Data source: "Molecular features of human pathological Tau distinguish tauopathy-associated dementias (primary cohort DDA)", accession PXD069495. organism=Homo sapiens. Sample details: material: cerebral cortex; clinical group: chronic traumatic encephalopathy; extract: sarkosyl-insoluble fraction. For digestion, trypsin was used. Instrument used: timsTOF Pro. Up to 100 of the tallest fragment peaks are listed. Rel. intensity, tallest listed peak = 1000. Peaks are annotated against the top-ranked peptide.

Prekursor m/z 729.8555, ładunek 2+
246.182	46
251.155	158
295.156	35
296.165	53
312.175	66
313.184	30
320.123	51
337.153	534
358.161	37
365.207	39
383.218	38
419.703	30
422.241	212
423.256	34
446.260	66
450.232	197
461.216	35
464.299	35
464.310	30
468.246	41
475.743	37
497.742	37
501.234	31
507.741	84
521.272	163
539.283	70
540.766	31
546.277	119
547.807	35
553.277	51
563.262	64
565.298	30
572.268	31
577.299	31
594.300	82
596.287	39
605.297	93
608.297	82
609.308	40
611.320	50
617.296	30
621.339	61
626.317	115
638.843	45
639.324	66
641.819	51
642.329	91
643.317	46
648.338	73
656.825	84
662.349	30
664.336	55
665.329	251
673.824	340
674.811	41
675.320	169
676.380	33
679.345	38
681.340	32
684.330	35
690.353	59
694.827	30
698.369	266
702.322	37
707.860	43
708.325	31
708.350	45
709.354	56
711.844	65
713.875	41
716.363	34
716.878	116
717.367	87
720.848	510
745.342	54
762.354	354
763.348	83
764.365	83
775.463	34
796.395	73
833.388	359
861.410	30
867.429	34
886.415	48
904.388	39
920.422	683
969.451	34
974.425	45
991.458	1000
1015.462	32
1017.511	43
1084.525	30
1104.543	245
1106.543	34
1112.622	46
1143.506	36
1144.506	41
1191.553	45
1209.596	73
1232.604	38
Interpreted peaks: 312.18 y2, 383.22 y3, 546.28 y4, 675.32 y5, 762.35 y6, 833.39 y7, 920.42 y8, 991.46 y9, 1104.54 y10, 1232.60 y11, 665.33 y12++, 468.25 b4, 539.28 b5, 626.32 b6, 365.21 y3-H2O, 974.43 y9-NH3, 656.83 y12-NH3++, 337.15 b3-H2O, 450.23 b4-H2O, 521.27 b5-H2O, 608.30 b6-H2O, 679.35 b7-H2O, 720.85 precursor-H2O++, 313.18 internal-QIA
Peptide call: EPQIASASEYAHR, 99%
Molecular formula: C62H95N19O22
Monoisotopic mass: 1457.6899 Da
Precursor mass error: +4.5 ppm
Bond coverage: 11 of 12
Observed mass: 1457.696 Da